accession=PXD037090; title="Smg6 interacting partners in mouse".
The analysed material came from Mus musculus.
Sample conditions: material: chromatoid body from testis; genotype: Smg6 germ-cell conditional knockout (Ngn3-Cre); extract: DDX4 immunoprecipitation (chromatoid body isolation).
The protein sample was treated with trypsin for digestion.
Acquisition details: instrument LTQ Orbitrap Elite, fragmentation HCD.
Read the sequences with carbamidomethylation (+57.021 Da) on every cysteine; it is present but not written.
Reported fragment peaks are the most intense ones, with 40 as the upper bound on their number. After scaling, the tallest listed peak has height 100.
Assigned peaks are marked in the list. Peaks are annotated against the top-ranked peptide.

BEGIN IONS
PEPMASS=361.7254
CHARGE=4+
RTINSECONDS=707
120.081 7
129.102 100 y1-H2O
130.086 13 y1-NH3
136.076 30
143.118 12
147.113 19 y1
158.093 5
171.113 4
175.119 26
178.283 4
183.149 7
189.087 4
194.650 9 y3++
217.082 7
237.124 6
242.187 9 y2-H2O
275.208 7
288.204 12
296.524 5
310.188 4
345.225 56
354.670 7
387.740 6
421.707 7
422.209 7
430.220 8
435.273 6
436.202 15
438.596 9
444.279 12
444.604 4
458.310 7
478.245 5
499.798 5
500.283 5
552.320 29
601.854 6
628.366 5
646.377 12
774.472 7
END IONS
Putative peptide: ILTSTELLQGKIK [60%]
Measured neutral mass: 1442.872 Da